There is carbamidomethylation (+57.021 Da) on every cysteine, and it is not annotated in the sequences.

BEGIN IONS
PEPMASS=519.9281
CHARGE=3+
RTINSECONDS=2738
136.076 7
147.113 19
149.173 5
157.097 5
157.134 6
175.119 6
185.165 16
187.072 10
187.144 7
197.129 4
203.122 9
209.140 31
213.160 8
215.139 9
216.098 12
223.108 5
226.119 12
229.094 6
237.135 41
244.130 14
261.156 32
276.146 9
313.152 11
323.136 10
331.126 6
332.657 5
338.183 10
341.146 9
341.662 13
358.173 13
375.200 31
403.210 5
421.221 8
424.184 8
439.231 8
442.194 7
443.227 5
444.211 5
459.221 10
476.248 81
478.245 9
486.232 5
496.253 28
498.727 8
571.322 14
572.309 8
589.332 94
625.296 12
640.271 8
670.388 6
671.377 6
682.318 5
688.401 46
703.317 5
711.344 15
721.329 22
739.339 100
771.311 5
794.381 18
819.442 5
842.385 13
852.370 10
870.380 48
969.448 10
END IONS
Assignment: HVTTGEGGMVLTNNK, very high
Modified residues: none
Mass error: +0.5 ppm
Backbone bonds with an ion: 13 of 14
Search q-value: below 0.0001
Neutral mass: 1556.762 Da
Order not shown by the fragments: H1-V2
Peak identities:
147.113: y1
185.165: int VL-CO
187.072: int GE
187.144: int LT-CO
197.129: int LT-H2O
209.140: a2
213.160: int VL
215.139: int LT
216.098: int TN
229.094: int NN
237.135: b2
244.130: y2-NH3
261.156: y2
313.152: b6²⁺
332.657: b7-H2O²⁺
338.183: b3
341.662: b7²⁺
358.173: y3-NH3
375.200: y3
421.221: b4-H2O
439.231: b4
443.227: int LTNN
459.221: y4-NH3
476.248: y4
478.245: b5-H2O
496.253: b5
571.322: y5-H2O
572.309: y5-NH3
589.332: y5
625.296: b6
670.388: y6-H2O
671.377: y6-NH3
682.318: b7
688.401: y6
711.344: a8
721.329: b8-H2O
739.339: b8
819.442: y7
842.385: a9
852.370: b9-H2O
870.380: b9
969.448: b10

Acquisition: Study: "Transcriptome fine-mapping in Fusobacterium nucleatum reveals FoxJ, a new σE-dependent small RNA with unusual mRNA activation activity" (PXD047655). Material from Fusobacterium nucleatum subsp. nucleatum ATCC 23726 was analysed. The sample: strain: ATCC 23726; material: cells; genome: NZ_CP028109.1. Proteins were proteolysed with trypsin. For these measurements the instrument was Orbitrap Fusion and fragmentation was done by HCD.